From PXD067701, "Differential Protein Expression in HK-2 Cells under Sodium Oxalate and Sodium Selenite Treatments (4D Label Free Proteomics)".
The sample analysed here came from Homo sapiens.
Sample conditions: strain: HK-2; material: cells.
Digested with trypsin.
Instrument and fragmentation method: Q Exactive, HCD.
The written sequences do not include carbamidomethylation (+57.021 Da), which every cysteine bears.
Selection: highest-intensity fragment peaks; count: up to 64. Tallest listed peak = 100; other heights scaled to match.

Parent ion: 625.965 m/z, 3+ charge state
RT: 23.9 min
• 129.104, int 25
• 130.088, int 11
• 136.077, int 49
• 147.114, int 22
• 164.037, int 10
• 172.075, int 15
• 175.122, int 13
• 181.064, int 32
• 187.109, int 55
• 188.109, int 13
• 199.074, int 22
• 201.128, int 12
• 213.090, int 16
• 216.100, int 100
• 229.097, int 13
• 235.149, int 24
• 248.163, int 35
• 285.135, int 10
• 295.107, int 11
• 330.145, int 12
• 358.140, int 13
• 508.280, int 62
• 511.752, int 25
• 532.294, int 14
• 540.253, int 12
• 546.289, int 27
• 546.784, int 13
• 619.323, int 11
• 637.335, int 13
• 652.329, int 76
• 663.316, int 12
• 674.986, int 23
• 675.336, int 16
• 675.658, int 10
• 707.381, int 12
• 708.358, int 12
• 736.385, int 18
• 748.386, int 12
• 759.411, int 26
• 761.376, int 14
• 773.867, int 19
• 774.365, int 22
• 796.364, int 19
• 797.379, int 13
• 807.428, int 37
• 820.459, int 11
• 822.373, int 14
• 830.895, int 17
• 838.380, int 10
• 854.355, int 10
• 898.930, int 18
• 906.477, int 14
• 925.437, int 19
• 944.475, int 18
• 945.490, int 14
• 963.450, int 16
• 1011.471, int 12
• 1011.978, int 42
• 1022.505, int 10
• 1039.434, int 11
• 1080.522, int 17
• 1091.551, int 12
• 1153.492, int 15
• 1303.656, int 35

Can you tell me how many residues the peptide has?
Residue count: 17.

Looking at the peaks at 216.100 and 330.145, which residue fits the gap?
Here the gap is 114.045, a match for asparagine (N) with its residue mass of 114.043.

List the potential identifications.
SQNGGEPDFHAVEPYTK
How sure: 0.99

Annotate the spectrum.
147.114 y1
248.163 y2
508.280 y4
637.335 y5
736.385 y6
807.428 y7
944.475 y8
1091.551 y9
546.289 y9^2+
1303.656 y11
652.329 y11^2+
773.867 y14^2+
830.895 y15^2+
216.100 b2
330.145 b3
129.104 y1-H2O
130.088 y1-NH3
619.323 y5-H2O
822.373 y15-NH3^2+
199.074 b2-NH3
172.075 internal NG
213.090 internal PD
229.097 internal NGG
285.135 internal FH
358.140 internal NGGE
136.077 imm Y
774.365 y14^2+ M+1

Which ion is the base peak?
At m/z 216.100: b2, corresponding to the first 2 residues (SQ), charge 1+.

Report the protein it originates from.
Signal transducer and activator of transcription 1-alpha/beta (STAT1, P42224), residues 620 to 636.